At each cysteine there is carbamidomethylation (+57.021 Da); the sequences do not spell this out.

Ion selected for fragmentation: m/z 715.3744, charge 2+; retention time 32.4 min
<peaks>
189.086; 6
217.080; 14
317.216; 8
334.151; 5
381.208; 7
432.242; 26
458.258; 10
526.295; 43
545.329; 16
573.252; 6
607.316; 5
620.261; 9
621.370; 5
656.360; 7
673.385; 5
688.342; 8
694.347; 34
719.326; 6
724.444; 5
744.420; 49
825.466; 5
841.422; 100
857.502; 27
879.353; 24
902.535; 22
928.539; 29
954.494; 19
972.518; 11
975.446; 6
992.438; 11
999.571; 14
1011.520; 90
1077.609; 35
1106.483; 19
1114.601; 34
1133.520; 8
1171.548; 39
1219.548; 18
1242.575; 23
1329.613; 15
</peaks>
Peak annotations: 317.216 (y3) | 432.242 (y4) | 545.329 (y5) | 673.385 (y6) | 744.420 (y7) | 857.502 (y8) | 928.539 (y9) | 999.571 (y10) | 1114.601 (y11) | 217.080 (b2) | 573.252 (b6) | 656.360 (y6-NH3) | 189.086 (a2)
Ranked matches:
* SEVDAAIAQLN(deam)GLK (confidence 99%)
Modifications: deamidation on N11
Calculated mass: 1428.7460 Da
Error: -8.2 ppm
Explained intensity: 29%
Bond coverage: 10 of 13
Protein: glycine--tRNA ligase (PPAR00522_LOCUS5943, A0A7S0YAM2)
Protein positions: 38-51
Stretches of unproven order: S1-E2, G12-K14

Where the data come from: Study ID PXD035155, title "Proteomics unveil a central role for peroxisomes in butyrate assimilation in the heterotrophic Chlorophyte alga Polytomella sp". Source species: Polytomella sp. SAG 198.80. Experimental condition: strain: SAG 198.80; material: cells; medium: HAP medium with acetate (1 gC/L); time: exponential growth phase. Proteolysis: trypsin. The instrument in this experiment was Q Exactive HF.